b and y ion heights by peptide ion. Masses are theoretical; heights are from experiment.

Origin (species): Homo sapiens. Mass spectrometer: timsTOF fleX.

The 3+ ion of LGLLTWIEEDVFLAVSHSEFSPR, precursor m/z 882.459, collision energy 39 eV
	284.197, Intensität 43 "b3"
	397.281, Intensität 59 "b4"
	473.723, Intensität 71 "y8²⁺"
	498.329, Intensität 68 "b5"
	523.257, Intensität 44 "y9²⁺"
	558.775, Intensität 75 "y10²⁺"
	615.317, Intensität 10 "y11²⁺"
	635.315, Intensität 9 "y5"
	684.408, Intensität 25 "b6"
	738.386, Intensität 68 "y13²⁺"
	795.899, Intensität 40 "y14²⁺"
	797.492, Intensität 60 "b7"
	859.406, Intensität 22 "y7"
	860.420, Intensität 70 "y15²⁺"
	924.942, Intensität 83 "y16²⁺"
	926.535, Intensität 49 "b8"
	946.438, Intensität 25 "y8"
	981.484, Intensität 97 "y17²⁺"
	1045.506, Intensität 100 "y9"
	1055.577, Intensität 29 "b9"
	1070.552, Intensität 91 "b19²⁺"
	1074.523, Intensität 76 "y18²⁺"
	1116.543, Intensität 36 "y10"
	1125.047, Intensität 78 "y19²⁺"
	1170.604, Intensität 77 "b10"
	1266.642, Intensität 72 "y22²⁺"
	1269.672, Intensität 37 "b11"
	1376.696, Intensität 21 "y12"

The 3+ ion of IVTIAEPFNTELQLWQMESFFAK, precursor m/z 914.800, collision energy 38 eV
	314.207, Intensität 43 "b3"
	365.218, Intensität 53 "y3"
	427.292, Intensität 29 "b4"
	494.234, Intensität 62 "y8²⁺"
	498.329, Intensität 68 "b5"
	512.287, Intensität 16 "y4"
	587.273, Intensität 63 "y9²⁺"
	599.319, Intensität 66 "y5"
	627.371, Intensität 100 "b6"
	643.816, Intensität 45 "y10²⁺"
	707.845, Intensität 57 "y11²⁺"
	724.424, Intensität 26 "b7"
	728.361, Intensität 38 "y6"
	859.402, Intensität 79 "y7"
	871.492, Intensität 32 "b8"
	879.432, Intensität 51 "y14²⁺"
	936.453, Intensität 40 "y15²⁺"
	985.535, Intensität 6 "b9"
	987.460, Intensität 38 "y8"
	1058.514, Intensität 42 "y17²⁺"
	1086.583, Intensität 13 "b10"
	1123.035, Intensität 24 "y18²⁺"
	1158.554, Intensität 27 "y19²⁺"
	1173.540, Intensität 35 "y9"
	1215.096, Intensität 48 "y20²⁺"
	1215.626, Intensität 20 "b11"
	1265.620, Intensität 33 "y21²⁺"
	1286.624, Intensität 13 "y10"
	1414.682, Intensität 39 "y11"
	1456.768, Intensität 26 "b13"
	1527.766, Intensität 20 "y12"
	1569.852, Intensität 16 "b14"

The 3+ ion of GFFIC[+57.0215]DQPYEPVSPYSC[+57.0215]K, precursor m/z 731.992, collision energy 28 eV
	352.166, Intensität 28 "b3"
	371.165, Intensität 76 "y6²⁺"
	465.250, Intensität 44 "b4"
	469.226, Intensität 85 "y8²⁺"
	557.239, Intensität 96 "y4"
	615.279, Intensität 49 "y10²⁺"
	625.280, Intensität 32 "b5"
	654.292, Intensität 54 "y5"
	663.805, Intensität 64 "y11²⁺"
	727.835, Intensität 80 "y12²⁺"
	740.307, Intensität 65 "b6"
	741.324, Intensität 74 "y6"
	785.348, Intensität 84 "y13²⁺"
	840.392, Intensität 73 "y7"
	868.366, Intensität 50 "b7"
	921.906, Intensität 100 "y15²⁺"
	937.445, Intensität 73 "y8"
	965.419, Intensität 47 "b8"
	995.440, Intensität 58 "y16²⁺"
	1066.487, Intensität 68 "y9"
	1128.482, Intensität 29 "b9"
	1257.525, Intensität 30 "b10"

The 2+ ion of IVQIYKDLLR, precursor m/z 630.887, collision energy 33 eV
	288.203, Intensität 34 "y2"
	341.218, Intensität 42 "b3"
	401.287, Intensität 44 "y3"
	454.302, Intensität 38 "b4"
	516.314, Intensität 20 "y4"
	617.366, Intensität 25 "b5"
	644.409, Intensität 47 "y5"
	807.472, Intensität 100 "y6"
	860.488, Intensität 17 "b7"
	920.556, Intensität 34 "y7"
	973.572, Intensität 25 "b8"
	1048.615, Intensität 19 "y8"
	1086.656, Intensität 20 "b9"
	1147.683, Intensität 24 "y9"

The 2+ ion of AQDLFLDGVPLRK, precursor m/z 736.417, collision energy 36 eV
	315.130, Intensität 65 "b3"
	416.298, Intensität 41 "y3"
	428.214, Intensität 38 "b4"
	513.351, Intensität 100 "y4"
	575.282, Intensität 36 "b5"
	612.419, Intensität 28 "y5"
	669.441, Intensität 76 "y6"
	688.366, Intensität 34 "b6"
	784.468, Intensität 42 "y7"
	803.393, Intensität 51 "b7"
	860.415, Intensität 40 "b8"
	897.552, Intensität 55 "y8"
	959.483, Intensität 37 "b9"
	1044.620, Intensität 32 "y9"
	1157.704, Intensität 31 "y10"
	1272.731, Intensität 34 "y11"